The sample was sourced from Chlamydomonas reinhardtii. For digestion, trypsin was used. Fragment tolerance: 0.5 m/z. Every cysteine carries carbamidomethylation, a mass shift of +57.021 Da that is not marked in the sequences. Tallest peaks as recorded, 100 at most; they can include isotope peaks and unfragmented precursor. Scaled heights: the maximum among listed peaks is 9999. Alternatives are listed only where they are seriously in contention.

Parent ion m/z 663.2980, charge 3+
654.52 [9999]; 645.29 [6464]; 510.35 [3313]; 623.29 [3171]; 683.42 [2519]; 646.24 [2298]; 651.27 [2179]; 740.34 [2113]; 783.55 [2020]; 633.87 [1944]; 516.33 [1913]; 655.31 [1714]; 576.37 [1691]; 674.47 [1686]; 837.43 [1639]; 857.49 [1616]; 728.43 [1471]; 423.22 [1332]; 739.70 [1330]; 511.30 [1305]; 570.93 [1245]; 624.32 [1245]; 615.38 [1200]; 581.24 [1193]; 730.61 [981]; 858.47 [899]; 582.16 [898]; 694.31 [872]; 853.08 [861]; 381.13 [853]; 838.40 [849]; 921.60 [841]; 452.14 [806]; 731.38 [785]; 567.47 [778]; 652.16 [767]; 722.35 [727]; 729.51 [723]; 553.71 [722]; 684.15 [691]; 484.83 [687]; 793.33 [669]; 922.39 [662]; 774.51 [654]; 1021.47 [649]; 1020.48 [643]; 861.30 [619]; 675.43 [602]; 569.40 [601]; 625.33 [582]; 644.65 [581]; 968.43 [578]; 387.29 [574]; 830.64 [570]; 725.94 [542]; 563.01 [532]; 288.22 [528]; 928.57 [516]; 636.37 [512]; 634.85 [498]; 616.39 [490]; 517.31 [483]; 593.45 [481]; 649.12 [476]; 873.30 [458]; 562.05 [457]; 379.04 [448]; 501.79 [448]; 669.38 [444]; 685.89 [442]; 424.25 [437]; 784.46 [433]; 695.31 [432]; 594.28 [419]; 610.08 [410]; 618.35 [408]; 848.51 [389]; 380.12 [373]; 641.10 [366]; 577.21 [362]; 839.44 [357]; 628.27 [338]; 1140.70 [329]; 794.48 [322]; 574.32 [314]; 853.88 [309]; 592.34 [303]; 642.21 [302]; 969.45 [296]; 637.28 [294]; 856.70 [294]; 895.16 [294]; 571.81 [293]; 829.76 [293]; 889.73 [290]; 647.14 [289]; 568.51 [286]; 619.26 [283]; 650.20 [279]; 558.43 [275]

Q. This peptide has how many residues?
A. A total of 17 residues.

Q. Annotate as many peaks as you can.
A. y3 = 423.22 | y4 = 510.35 | y5 = 623.29 | y6 = 722.35 | y7 = 837.43 | y8 = 968.43 | b5 = 618.35 | b8 = 873.30 | b9 = 1020.48 | b10^2 = 576.37 | b11^2 = 633.87 | b12^2 = 683.42 | b13^2 = 739.70 | b14^2 = 783.55 | b16^2 = 921.60 | b12-H2O^2 = 674.47 | y3 isotope = 424.25 | y4 isotope = 511.30 | y5 isotope = 624.32 | y7 isotope = 838.40 | y8 isotope = 969.45

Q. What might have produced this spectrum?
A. TDHTYPTGFMDVISM(ox)EK
Chance of being right: 0.99